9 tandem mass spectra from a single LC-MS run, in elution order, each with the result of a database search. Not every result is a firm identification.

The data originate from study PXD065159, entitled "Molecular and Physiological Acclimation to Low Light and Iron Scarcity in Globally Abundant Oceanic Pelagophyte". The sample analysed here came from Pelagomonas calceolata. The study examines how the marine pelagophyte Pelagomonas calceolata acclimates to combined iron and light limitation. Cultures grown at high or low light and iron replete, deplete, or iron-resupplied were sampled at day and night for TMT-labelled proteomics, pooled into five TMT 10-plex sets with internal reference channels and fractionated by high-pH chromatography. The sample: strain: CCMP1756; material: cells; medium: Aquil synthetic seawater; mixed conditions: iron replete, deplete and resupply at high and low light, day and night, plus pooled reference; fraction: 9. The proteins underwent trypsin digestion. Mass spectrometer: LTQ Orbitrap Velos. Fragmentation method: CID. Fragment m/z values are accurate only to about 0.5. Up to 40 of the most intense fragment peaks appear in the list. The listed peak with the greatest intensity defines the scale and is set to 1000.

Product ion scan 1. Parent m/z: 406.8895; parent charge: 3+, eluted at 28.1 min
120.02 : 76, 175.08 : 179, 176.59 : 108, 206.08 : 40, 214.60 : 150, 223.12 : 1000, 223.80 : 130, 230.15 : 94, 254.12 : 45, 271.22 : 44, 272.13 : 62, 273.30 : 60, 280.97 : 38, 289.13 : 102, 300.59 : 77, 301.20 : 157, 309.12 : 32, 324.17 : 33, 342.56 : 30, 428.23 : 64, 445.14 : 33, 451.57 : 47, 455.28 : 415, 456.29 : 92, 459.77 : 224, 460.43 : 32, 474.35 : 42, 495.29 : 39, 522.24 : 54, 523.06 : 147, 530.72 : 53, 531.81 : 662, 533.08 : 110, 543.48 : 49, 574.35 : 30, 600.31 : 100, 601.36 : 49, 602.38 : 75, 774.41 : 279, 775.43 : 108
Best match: [TMT6plex]-APGFGDNRR
Confidence: 99%
Cleavages seen: 5 of 8
Fragment matches:
m/z 120.02: F immonium
m/z 175.08: y1
m/z 223.12: y3(2+)
m/z 301.20: b1
m/z 309.12: y5(2+)
m/z 428.23: y3-NH3
m/z 455.28: b3
m/z 456.29: b3 iso1
m/z 459.77: y8(2+)
m/z 523.06: b8(2+)
m/z 600.31: y5-NH3
m/z 601.36: y5-NH3 iso1
m/z 602.38: b4
m/z 774.41: b6
m/z 775.43: b6 iso1

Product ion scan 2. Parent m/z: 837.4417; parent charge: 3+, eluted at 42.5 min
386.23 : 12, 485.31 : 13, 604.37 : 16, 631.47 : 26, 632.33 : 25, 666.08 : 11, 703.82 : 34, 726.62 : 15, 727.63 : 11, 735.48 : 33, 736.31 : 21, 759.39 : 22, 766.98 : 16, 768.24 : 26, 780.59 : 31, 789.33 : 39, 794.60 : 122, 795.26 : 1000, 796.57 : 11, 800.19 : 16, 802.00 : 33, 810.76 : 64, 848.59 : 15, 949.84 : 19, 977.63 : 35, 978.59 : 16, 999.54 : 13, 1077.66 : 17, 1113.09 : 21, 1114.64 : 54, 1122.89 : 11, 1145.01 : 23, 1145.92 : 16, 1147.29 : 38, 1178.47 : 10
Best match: [TMT6plex]-GVVFSEEQRPGTPM[Oxidation]VQM[Oxidation]K[TMT6plex]
Confidence: 80%
Next best: none of these, 20%
Fragment matches:
m/z 631.47: b9(2+)

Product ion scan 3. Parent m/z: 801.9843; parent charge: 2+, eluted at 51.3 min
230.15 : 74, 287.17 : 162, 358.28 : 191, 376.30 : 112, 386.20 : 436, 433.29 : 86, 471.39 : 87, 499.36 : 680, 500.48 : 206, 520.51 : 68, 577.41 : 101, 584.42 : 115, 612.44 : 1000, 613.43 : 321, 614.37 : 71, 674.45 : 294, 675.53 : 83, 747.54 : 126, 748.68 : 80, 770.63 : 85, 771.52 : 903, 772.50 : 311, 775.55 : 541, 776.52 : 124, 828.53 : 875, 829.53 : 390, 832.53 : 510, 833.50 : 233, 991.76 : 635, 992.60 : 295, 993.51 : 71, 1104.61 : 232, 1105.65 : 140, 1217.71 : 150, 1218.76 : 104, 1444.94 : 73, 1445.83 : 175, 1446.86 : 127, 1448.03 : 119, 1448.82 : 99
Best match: [TMT6plex]-GVLLYGPPGSGK[TMT6plex]
Confidence: 99%
Cleavages seen: 11 of 11
Fragment matches:
m/z 287.17: b1
m/z 358.28: a2 or y1-H2O
m/z 376.30: y1
m/z 386.20: b2
m/z 433.29: y2
m/z 471.39: a3
m/z 499.36: b3
m/z 500.48: b3 iso1
m/z 520.51: y3
m/z 577.41: y4
m/z 584.42: a4
m/z 612.44: b4
m/z 613.43: b4 iso1
m/z 674.45: y5
m/z 675.53: y5 iso1
m/z 747.54: a5
m/z 771.52: y6
m/z 772.50: y6 iso1
m/z 775.55: b5
m/z 776.52: b5 iso1
m/z 828.53: y7
m/z 829.53: y7 iso1
m/z 832.53: b6
m/z 833.50: b6 iso1
m/z 991.76: y8
m/z 992.60: y8 iso1
m/z 1104.61: y9
m/z 1105.65: y9 iso1
m/z 1217.71: y10
m/z 1218.76: y10 iso1

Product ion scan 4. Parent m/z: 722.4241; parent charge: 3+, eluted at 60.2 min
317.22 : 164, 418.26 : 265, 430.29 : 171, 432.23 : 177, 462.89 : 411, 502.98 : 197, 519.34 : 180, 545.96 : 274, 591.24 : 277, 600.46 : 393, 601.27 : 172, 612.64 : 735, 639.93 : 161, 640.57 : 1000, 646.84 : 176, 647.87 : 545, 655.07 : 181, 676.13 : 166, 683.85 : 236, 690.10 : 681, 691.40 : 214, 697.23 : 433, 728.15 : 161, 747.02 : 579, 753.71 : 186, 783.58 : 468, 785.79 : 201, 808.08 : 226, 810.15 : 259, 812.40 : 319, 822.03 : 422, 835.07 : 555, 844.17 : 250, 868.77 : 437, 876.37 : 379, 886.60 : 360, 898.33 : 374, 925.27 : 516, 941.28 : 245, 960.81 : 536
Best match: [TMT6plex]-GVPVATVAIGNATNAGLLAAR
Confidence: 90%
Cleavages seen: 7 of 20
Fragment matches:
m/z 317.22: y3
m/z 430.29: y4
m/z 600.46: y6
m/z 601.27: y6 iso1
m/z 640.57: b12(2+)
m/z 691.40: b13(2+)
m/z 783.58: b15(2+)
m/z 812.40: b16(2+)
m/z 868.77: b17(2+)
m/z 886.60: y9
m/z 925.27: b18(2+)
m/z 960.81: b19(2+)

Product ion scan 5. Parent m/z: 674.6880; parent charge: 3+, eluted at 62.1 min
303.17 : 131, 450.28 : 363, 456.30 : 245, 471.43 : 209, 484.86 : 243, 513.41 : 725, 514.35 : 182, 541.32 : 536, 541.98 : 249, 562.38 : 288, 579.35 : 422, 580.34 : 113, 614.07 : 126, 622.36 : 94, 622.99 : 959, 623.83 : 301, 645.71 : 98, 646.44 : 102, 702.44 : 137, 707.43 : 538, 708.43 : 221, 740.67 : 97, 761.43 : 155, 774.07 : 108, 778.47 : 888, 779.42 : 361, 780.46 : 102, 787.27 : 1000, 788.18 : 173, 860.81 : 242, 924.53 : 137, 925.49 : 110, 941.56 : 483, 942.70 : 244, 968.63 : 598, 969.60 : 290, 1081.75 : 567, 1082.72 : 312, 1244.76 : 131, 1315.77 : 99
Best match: [TMT6plex]-LGLPGADDLYAQEFQR
Confidence: 99%
Cleavages seen: 8 of 15
Fragment matches:
m/z 303.17: y2
m/z 450.28: y3
m/z 471.43: y7(2+)
m/z 484.86: b8(2+)
m/z 513.41: b3
m/z 514.35: b3 iso1
m/z 541.32: b9(2+)
m/z 562.38: y4-NH3
m/z 579.35: y4
m/z 580.34: y4 iso1
m/z 614.07: b10-H2O(2+)
m/z 622.99: b10(2+)
m/z 707.43: y5
m/z 708.43: y5 iso1
m/z 761.43: y6-NH3
m/z 778.47: y6
m/z 779.42: y6 iso1
m/z 787.27: b13(2+)
m/z 860.81: b14(2+)
m/z 924.53: b15(2+) or y7-NH3
m/z 941.56: y7
m/z 942.70: y7 iso1
m/z 968.63: b8
m/z 969.60: b8 iso1
m/z 1081.75: b9
m/z 1082.72: b9 iso1
m/z 1244.76: b10
m/z 1315.77: b11

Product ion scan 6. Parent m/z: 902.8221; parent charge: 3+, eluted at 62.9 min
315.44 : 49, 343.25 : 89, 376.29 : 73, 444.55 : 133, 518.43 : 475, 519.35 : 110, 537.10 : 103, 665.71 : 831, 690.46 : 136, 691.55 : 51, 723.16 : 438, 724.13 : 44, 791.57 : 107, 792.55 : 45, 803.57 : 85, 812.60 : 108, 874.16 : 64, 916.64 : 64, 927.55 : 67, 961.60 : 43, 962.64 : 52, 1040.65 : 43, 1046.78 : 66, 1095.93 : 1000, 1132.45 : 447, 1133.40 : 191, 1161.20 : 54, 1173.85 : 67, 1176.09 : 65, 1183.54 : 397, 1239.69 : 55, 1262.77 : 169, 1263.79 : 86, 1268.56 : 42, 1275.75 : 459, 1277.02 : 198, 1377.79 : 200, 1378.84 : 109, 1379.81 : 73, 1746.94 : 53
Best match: [TMT6plex]-ITPSYVAWDDAGERLIGDAAK[TMT6plex]
Confidence: 99%
Cleavages seen: 12 of 20
Fragment matches:
m/z 315.44: a1
m/z 343.25: b1
m/z 376.29: y1
m/z 518.43: y3
m/z 519.35: y3 iso1
m/z 537.10: y8(2+)
m/z 665.71: y11(2+)
m/z 690.46: y5
m/z 691.55: y5 iso1
m/z 723.16: y12(2+)
m/z 791.57: b5
m/z 792.55: b5 iso1
m/z 803.57: y6
m/z 916.64: y7
m/z 961.60: b7
m/z 1132.45: y19(2+)
m/z 1173.85: y20-H2O(2+)
m/z 1262.77: b9
m/z 1263.79: b9 iso1
m/z 1377.79: b10
m/z 1378.84: b10 iso1

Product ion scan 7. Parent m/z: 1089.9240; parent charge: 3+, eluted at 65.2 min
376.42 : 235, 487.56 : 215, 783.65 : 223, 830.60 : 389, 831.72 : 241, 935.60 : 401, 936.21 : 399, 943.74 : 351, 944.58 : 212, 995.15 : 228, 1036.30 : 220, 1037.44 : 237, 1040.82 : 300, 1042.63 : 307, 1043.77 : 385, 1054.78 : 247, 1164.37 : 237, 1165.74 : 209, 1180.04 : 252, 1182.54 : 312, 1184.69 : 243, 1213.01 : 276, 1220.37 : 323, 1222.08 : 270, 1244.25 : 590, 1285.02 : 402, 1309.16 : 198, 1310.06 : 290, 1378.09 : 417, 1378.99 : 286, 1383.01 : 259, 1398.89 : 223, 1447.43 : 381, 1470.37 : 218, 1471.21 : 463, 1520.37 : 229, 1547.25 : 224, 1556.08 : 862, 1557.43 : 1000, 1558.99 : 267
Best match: [TMT6plex]-VGESVEIVGLGETRETTVTGIEMFQK[TMT6plex]
Confidence: 90%
Cleavages seen: 8 of 25
Fragment matches:
m/z 376.42: y1
m/z 487.56: a3 or y2-NH3
m/z 830.60: b6
m/z 831.72: b6 iso1
m/z 935.60: y14(2+)
m/z 943.74: b7 or b16(2+)
m/z 1042.63: b8
m/z 1043.77: b18(2+)
m/z 1165.74: y8-NH3
m/z 1182.54: y8
m/z 1213.01: b10
m/z 1309.16: b23(2+)
m/z 1383.01: y10 or b24(2+)
m/z 1398.89: b12
m/z 1470.37: y25(2+)

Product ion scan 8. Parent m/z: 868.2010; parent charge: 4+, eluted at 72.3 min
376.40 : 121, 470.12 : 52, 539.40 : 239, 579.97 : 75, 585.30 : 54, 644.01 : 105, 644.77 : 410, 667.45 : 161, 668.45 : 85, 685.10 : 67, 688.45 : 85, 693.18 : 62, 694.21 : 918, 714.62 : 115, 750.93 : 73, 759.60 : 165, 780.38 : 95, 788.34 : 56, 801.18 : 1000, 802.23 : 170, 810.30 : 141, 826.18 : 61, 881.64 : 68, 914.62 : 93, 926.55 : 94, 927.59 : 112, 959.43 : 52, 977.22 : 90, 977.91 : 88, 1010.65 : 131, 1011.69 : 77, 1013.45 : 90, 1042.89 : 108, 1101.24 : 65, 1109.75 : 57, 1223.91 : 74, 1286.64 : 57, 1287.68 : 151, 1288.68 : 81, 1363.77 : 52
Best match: [TMT6plex]-LQNEAEDEEVMTIPTIGFNVETLQYK[TMT6plex]
Confidence: 99%
Cleavages seen: 14 of 25
Fragment matches:
m/z 376.40: y1
m/z 539.40: y2
m/z 579.97: b8(2+)
m/z 585.30: b3
m/z 667.45: y3
m/z 668.45: y3 iso1
m/z 694.21: b10(2+)
m/z 714.62: y10(2+) or b4
m/z 759.60: b11(2+)
m/z 881.64: y5
m/z 914.62: b6
m/z 926.55: y14(2+)
m/z 977.22: y15(2+)
m/z 1010.65: y6
m/z 1011.69: y6 iso1
m/z 1042.89: y16(2+)
m/z 1109.75: y7
m/z 1223.91: y8
m/z 1287.68: b9
m/z 1288.68: b9 iso1

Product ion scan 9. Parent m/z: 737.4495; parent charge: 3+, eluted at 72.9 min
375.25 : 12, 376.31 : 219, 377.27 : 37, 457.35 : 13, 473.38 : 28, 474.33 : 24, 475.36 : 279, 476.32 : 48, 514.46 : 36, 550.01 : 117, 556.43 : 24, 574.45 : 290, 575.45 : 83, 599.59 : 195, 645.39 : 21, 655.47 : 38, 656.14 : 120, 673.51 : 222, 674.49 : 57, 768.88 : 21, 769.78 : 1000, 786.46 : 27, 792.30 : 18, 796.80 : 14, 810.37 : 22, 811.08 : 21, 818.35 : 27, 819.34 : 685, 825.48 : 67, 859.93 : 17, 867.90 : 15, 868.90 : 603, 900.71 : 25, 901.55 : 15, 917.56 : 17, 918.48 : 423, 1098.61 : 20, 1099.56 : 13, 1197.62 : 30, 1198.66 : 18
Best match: [TMT6plex]-GC[Carbamidomethyl]VVGPDLAVLNLVVVK[TMT6plex]
Confidence: 99%
Cleavages seen: 10 of 16
Fragment matches:
m/z 376.31: y1
m/z 377.27: y1 iso1
m/z 475.36: y2
m/z 476.32: y2 iso1
m/z 514.46: b8(2+)
m/z 550.01: b9(2+)
m/z 556.43: y3-H2O
m/z 574.45: y3
m/z 575.45: y3 iso1
m/z 599.59: b10(2+)
m/z 645.39: b4
m/z 655.47: y4-H2O
m/z 656.14: b11(2+)
m/z 673.51: y4
m/z 674.49: y4 iso1
m/z 769.78: b13(2+)
m/z 786.46: y5
m/z 819.34: b14(2+)
m/z 868.90: b15(2+)
m/z 900.71: y6
m/z 901.55: y6 iso1
m/z 918.48: b16(2+)
m/z 1098.61: b9
m/z 1099.56: b9 iso1
m/z 1197.62: b10
m/z 1198.66: b10 iso1